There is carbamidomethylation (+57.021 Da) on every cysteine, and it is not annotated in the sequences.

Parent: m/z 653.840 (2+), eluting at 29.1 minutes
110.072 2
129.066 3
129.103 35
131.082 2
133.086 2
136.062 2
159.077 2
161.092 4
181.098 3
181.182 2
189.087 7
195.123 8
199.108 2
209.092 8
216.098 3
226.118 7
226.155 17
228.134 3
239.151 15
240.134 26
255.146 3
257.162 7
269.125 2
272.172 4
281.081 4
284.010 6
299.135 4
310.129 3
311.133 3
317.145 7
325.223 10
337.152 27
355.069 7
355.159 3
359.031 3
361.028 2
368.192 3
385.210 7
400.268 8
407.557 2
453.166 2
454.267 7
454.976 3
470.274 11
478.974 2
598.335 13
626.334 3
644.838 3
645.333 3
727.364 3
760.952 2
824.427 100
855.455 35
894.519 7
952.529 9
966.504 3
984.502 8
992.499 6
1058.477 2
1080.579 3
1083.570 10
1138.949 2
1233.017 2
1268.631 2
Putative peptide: EPQKPEQPTPR, 99%
Mods: none | Formula: C56H91N17O19 | Theoretical neutral mass: 1305.6677 Da | Explained intensity: 38% | Cleavages seen: 7 of 10 | Order not shown by the fragments: E1-P2, P8-T9, P10-R11
Ion assignments: a2 at 199.108, b2-H2O at 209.092, y2-NH3 at 255.146, y2 at 272.172, b3-H2O at 337.152, b3 at 355.159, y4 at 470.274, y5 at 598.335, p-H2O^2 at 644.838, p-NH3^2 at 645.333, y6 at 727.364, y7 at 824.427, y8 at 952.529, y9 at 1080.579

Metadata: In terms of species, the sample is from Homo sapiens. The sample: strain: HEK293T; material: cells; method: Q Exactive, data-dependent MS/MS. Enzymatic digestion was performed using trypsin. Fragmentation: HCD.